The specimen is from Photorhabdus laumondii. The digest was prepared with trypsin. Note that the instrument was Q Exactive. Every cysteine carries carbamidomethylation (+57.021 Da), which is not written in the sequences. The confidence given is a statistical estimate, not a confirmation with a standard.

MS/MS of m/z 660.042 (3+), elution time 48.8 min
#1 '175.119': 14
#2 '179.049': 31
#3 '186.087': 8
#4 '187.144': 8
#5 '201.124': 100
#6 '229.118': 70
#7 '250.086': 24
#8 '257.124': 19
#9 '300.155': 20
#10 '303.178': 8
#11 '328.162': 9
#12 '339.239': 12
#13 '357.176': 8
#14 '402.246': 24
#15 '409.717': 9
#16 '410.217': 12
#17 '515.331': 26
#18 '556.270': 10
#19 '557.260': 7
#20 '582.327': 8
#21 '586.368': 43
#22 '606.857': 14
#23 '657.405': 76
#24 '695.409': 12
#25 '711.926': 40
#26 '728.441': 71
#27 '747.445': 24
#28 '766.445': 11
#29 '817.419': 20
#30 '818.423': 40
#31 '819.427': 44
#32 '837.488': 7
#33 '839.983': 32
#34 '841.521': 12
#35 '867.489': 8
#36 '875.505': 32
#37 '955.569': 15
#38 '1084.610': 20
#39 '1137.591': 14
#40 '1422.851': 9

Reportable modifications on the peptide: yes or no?
None.

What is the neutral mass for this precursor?
First m/z − 1.00728, then × 3: 1977.104 Da.

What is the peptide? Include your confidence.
{"DLAGQAPLKENLAAAIVQR": "99%"}

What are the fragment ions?
a2 201.124, y6 657.405, y7 728.441, b2 229.118, y5 586.368, y13^2 711.926, y16^2 839.983, y17^2 875.505, y4 515.331, y3 402.246, y14^2 747.445, y10 1084.610, b3 300.155, internal AGQ 257.124, y9 955.569, y11^2 606.857, y1 175.119, b11 1137.591, y8 841.521, internal PLK 339.239, internal PLKENL 695.409, b6 556.270, internal AGQA 328.162, y13 1422.851, internal PLKEN 582.327, b4 357.176, y2 303.178, internal GQ 186.087

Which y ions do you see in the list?
y1, y2, y3, y4, y5, y6, y7, y8, y9, y10, y11, y13, y14, y16 and y17.

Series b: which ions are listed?
b2, b3, b4, b6 and b11.